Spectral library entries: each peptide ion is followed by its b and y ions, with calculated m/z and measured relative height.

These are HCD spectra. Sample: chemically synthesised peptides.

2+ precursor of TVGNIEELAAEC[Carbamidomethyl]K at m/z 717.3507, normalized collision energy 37
147.11	11	y1
201.12	68	b2
258.14	16	b3
307.14	100	y2
372.19	28	b4
436.19	28	y3
485.27	8	b5
507.22	61	y4
578.26	59	y5
691.34	35	y6
820.39	31	y7
949.43	46	y8
1062.51	12	y9
1176.56	4	y10
1233.58	28	y11

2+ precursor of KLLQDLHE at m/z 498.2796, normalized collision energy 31
148.06	5	y1
242.19	13	b2
285.12	78	y2
355.27	10	b3
398.20	45	y3
424.75	18	b7^2+
513.23	24	y4
598.36	27	b5
641.29	26	y5
711.44	30	b6
754.37	100	y6
867.46	68	y7

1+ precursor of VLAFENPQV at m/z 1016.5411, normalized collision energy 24
213.16	1	b2
246.14	2	y2
284.20	4	b3
343.20	100	y3
431.27	5	b4
457.24	45	y4
560.31	9	b5
586.28	9	y5
674.35	80	b6
733.35	12	y6
771.40	12	b7
804.39	17	y7
899.46	22	b8

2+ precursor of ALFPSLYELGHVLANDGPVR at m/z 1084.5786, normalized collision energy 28
175.12	6	y1
185.13	5	b2
332.20	5	b3
428.26	41	y4
543.29	2	y5
629.37	5	b6
657.33	7	y6
728.37	12	y7
770.40	5	y14^2+
792.43	5	b7
826.94	2	y15^2+
841.45	21	y8
918.98	100	y17^2+
921.47	6	b8
940.52	11	y9
992.52	39	y18^2+
1034.56	5	b9
1077.58	17	y10
1091.58	4	b10
1134.60	28	y11
1228.64	4	b11
1247.69	13	y12
1327.70	8	b12
1376.73	12	y13
1440.79	5	b13
1539.79	11	y14
1740.90	7	b16
1836.96	2	y17

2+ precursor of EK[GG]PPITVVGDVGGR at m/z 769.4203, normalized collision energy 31
372.19	10	b2
388.23	8	y4
469.24	1	b3
535.30	4	y11^2+
560.28	5	y6
583.83	100	y12^2+
659.35	6	y7
758.42	4	y8
859.46	11	y9
972.55	3	y10
1069.60	11	y11
1166.65	51	y12

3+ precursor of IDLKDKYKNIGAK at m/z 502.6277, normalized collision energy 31
147.11	13	y1
218.15	3	y2
229.12	23	b2
275.17	7	y3
315.70	2	y6^2+
342.20	1	b3
357.21	3	b6^2+
388.26	4	y4
397.23	5	y7^2+
461.28	12	y8^2+
502.30	36	y5
518.79	14	y9^2+
559.81	2	b9^2+
582.84	27	y10^2+
585.32	5	b5
616.36	3	b10^2+
630.39	11	y6
639.38	69	y11^2+
644.87	2	b11^2+
680.39	7	b12^2+
696.90	100	y12^2+
713.42	2	b6
793.46	6	y7
876.48	1	b7
921.55	3	y8
1036.58	5	y9

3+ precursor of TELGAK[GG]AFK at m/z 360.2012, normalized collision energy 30
147.11	54	y1
231.10	100	b2
294.18	43	y2
304.18	2	y4^2+
339.70	31	y5^2+
344.18	5	b3
365.22	58	y3
401.20	4	b4
424.75	5	y7^2+
472.24	3	b5
607.36	20	y4
678.39	81	y5
735.41	63	y6

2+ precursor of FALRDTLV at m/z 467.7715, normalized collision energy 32
118.09	56	y1
219.11	22	b2
231.17	8	y2
352.69	7	b6^2+
488.30	6	b4
603.35	27	y5
704.37	100	b6
716.43	76	y6
787.47	51	y7
817.46	64	b7

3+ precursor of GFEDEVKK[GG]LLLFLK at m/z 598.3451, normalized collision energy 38
147.11	94	y1
205.10	95	b2
260.20	100	y2
334.14	6	b3
407.27	79	y3
449.17	4	b4
494.83	2	y7^2+
520.35	47	y4
558.88	30	y8^2+
578.21	2	b5
608.41	24	y9^2+
633.43	31	y5
672.93	9	y10^2+
730.45	28	y11^2+
746.52	24	y6
794.97	29	y12^2+
988.66	24	y7
1116.75	16	y8
1215.82	4	y9

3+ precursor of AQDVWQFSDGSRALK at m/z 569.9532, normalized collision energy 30
147.11	14	y1
200.10	50	b2
260.20	3	y2
315.13	42	b3
316.20	5	y6^2+
331.23	3	y3
414.20	8	b4
417.23	5	y8^2+
490.76	13	y9^2+
554.79	21	y10^2+
574.37	3	y5
600.28	4	b5
631.39	27	y6
647.83	70	y11^2+
697.36	24	y12^2+
728.34	1	b6
746.42	16	y7
754.88	100	y13^2+
818.91	3	y14^2+
833.45	38	y8
980.52	49	y9
1108.57	16	y10
1294.65	4	y11

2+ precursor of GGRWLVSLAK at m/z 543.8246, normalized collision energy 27
147.11	89	y1
218.15	85	y2
271.15	11	b3
331.23	16	y3
335.20	2	b6^2+
378.71	9	b7^2+
418.27	35	y4
435.25	13	b8^2+
457.23	3	b4
470.77	7	b9^2+
486.80	5	y8^2+
517.33	14	y5
570.31	13	b5
630.42	6	y6
669.38	37	b6
756.42	39	b7
816.50	11	y7
869.50	75	b8
940.54	100	b9